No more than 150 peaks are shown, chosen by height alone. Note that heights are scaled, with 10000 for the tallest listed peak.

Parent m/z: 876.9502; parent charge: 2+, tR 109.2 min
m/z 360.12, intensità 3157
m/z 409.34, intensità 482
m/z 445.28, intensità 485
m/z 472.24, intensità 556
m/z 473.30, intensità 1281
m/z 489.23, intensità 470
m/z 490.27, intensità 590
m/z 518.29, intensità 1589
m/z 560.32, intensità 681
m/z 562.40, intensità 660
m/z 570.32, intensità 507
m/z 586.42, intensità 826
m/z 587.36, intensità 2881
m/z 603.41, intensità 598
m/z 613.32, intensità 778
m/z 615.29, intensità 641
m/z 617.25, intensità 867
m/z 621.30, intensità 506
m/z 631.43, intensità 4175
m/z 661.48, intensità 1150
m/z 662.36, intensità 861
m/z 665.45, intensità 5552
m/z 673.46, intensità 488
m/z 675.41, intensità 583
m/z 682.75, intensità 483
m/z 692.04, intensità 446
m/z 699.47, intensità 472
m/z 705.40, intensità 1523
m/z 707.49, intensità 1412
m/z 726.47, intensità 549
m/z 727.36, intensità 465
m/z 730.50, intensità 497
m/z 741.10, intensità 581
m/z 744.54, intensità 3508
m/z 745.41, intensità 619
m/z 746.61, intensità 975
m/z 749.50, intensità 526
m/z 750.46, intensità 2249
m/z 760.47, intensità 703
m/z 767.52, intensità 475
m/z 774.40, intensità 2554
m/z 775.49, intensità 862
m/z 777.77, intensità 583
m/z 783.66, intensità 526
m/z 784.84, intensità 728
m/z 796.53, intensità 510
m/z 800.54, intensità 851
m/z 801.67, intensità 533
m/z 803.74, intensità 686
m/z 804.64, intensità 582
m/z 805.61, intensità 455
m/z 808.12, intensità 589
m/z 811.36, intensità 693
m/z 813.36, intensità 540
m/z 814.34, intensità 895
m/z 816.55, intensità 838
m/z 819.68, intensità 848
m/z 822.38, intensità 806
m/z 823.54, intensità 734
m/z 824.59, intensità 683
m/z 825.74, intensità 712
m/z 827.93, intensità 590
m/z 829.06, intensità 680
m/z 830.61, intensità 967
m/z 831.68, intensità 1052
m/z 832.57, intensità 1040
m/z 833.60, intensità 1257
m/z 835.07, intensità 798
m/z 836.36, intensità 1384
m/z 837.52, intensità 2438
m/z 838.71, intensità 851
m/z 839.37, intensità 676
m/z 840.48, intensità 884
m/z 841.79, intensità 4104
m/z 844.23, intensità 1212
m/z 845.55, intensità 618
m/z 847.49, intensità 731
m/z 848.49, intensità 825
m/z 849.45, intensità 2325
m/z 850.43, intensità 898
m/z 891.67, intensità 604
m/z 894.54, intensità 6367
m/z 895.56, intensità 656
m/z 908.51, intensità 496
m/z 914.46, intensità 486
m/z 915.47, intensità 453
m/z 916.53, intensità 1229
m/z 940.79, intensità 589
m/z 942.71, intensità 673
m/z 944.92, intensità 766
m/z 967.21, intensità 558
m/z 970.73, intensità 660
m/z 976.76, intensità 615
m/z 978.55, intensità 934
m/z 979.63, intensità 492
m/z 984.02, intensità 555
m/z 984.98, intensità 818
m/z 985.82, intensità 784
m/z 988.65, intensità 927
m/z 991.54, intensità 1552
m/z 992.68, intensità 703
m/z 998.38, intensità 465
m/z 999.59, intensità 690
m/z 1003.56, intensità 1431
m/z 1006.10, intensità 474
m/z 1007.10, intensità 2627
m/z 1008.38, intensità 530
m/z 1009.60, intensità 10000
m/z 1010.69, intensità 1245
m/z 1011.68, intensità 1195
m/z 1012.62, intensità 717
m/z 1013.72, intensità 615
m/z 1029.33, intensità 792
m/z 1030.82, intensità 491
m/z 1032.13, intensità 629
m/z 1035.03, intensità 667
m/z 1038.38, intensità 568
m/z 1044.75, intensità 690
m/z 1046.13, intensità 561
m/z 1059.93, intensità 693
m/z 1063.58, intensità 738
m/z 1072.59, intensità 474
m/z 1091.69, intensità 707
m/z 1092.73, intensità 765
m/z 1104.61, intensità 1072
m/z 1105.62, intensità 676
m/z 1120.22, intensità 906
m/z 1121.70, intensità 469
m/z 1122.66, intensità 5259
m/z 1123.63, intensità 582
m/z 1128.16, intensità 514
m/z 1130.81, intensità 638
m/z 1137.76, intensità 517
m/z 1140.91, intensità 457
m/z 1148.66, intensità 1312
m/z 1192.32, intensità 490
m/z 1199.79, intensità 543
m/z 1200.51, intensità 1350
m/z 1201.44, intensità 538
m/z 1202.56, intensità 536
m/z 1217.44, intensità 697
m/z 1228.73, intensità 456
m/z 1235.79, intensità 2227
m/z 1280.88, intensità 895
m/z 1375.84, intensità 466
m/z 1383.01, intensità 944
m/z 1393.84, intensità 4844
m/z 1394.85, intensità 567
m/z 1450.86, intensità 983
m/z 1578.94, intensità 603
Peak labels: y3 360.12, y4 473.30, a5 490.27, b5 518.29, y5 587.36, a6 603.41, b6 631.43, b7-H2O 726.47, b7 744.54, b7 isotope 745.41, y6 750.46, y7 837.52, y7 isotope 838.71, y15²⁺ 841.79, y8 894.54, y8 isotope 895.56, b9 916.53, y9-H2O 991.54, y9-H2O isotope 992.68, b10 1003.56, y9 1009.60, y9 isotope 1010.69, y10-H2O 1104.61, y10 1122.66, y10 isotope 1123.63, b11-H2O 1148.66, y11 1235.79, b13-H2O 1375.84, b13 1393.84, b13 isotope 1394.85, b14 1450.86, b15 1578.94
Leading candidate: ADIAFLIDGSYNIGQR, 0.99
PTMs: none
Calculated monoisotopic mass: 1751.8842 Da
Error: +0.9 ppm
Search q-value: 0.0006
Source protein: Cochlin (COCH, O42163)
Protein positions: 161-176
Organism: Gallus gallus

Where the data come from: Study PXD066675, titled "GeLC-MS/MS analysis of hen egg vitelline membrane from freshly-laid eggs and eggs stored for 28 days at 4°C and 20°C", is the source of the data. This one is from Gallus gallus. The sample: strain: Lohmann Tradition laying hens; material: egg vitelline membrane; time: 28 days storage; treatment: storage at 4 °C. The peptides result from digestion with trypsin. Which instrument? LTQ Orbitrap Velos. Fragment masses are of low resolution, good to about 0.5 m/z.